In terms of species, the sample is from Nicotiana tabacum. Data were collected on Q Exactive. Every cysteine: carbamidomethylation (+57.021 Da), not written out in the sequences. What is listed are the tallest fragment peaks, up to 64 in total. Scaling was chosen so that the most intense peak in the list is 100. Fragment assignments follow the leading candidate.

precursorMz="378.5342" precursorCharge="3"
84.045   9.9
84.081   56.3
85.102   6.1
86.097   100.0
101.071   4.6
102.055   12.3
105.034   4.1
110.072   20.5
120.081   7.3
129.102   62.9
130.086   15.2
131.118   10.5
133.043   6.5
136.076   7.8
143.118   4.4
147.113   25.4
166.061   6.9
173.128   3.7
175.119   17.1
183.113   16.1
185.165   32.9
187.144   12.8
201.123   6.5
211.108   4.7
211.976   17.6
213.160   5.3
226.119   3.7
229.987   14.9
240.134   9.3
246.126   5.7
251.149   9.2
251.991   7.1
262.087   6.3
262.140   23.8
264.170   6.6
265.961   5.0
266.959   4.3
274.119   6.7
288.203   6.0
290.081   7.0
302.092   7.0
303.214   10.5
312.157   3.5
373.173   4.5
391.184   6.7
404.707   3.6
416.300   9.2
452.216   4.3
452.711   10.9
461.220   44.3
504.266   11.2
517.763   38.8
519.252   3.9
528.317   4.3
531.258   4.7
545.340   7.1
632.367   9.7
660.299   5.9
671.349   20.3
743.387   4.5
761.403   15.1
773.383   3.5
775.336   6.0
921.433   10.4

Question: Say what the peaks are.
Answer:
mz,ion
84.05,Imm-E-18
84.08,Imm-K-17
86.10,Imm-L/I
102.06,Imm-E
129.10,y1-18
130.09,y1-17
133.04,Imm-C(cam)
147.11,y1
185.17,a2
213.16,b2
246.13,internal LC-28
262.09,internal CE-28
262.14,y2
274.12,internal LC
290.08,internal CE
373.17,y3-18
391.18,y3
452.22,y7-18^2
452.71,y7-17^2
461.22,y7^2
504.27,y4
517.76,y8^2
531.26,internal LCEK
632.37,y5
761.40,y6
921.43,y7

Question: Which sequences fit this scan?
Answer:
  VLCEKLEDK, probability 99%

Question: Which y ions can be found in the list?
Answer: y1, y2, y3, y4, y5, y6, y7 and y8.